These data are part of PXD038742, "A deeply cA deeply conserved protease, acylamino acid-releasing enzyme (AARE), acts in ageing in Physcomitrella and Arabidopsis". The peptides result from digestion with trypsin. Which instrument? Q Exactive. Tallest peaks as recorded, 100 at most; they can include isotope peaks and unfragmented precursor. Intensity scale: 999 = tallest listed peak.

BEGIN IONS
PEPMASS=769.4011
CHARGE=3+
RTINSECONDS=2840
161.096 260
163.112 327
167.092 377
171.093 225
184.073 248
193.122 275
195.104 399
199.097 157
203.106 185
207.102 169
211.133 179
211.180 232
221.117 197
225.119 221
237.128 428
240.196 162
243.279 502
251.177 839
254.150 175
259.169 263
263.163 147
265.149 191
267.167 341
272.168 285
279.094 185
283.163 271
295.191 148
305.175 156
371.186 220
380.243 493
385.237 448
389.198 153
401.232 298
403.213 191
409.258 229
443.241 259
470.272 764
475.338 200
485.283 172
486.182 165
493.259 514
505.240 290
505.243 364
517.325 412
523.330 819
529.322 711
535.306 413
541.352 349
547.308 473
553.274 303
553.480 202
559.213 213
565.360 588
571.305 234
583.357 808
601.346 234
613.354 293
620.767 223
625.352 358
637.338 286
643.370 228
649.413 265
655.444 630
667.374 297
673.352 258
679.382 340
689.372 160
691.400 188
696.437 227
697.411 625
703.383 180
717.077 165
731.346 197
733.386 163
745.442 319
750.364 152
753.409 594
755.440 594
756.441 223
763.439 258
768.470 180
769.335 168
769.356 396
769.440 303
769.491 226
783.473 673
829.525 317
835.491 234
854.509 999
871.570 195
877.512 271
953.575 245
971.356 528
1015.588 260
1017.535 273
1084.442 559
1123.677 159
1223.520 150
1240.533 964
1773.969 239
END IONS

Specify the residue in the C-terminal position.
Arginine [R].

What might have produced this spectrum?
1) YPGYM(+15.99)NNDLVGLVASLIPTPR [0.98]

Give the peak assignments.
272.168 (y_2); 470.272 (y_4); 583.357 (y_5); 696.437 (y_6); 783.473 (y_7); 854.509 (y_8); 953.575 (y_9); 1123.677 (y_11); 971.356 (b_8); 1084.442 (b_9); 1240.533 (b_11); 1223.520 (b_11-NH3)

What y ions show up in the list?
y2, y4, y5, y6, y7, y8, y9 and y11.